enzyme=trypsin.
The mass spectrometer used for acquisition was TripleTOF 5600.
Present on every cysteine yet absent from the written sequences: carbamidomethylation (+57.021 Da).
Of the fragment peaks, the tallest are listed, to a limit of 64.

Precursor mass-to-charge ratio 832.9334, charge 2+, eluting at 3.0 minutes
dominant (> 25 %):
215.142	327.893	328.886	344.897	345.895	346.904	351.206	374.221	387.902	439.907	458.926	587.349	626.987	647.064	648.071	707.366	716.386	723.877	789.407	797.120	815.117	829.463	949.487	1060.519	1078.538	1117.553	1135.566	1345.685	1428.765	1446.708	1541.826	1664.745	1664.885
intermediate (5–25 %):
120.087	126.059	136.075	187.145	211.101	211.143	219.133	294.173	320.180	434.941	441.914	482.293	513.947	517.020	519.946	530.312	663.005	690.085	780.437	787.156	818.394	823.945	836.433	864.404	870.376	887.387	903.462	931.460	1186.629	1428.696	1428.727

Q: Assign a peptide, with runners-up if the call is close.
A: LTYTLDEIEGPLTIS - 99%

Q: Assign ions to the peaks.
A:
1541.826: b14-18
829.463: y8
949.487: b8
1135.566: b10
1078.538: b9
1446.708: b13
707.366: b6
1117.553: b10-18
215.142: b2
587.349: y6
716.386: y7
1060.519: b9-18
1345.685: b12
818.394: b7-18
219.133: y2
1428.727: b13-18
823.945: prec-18^2
530.312: y5
320.180: y3
136.075: imm(Y)
931.460: b8-18
1186.629: y11
187.145: a2

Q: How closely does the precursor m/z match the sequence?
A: Theoretical m/z 832.9351; mass error -2.0 ppm.

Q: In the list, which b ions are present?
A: b2, b6, b8, b9, b10, b12 and b13.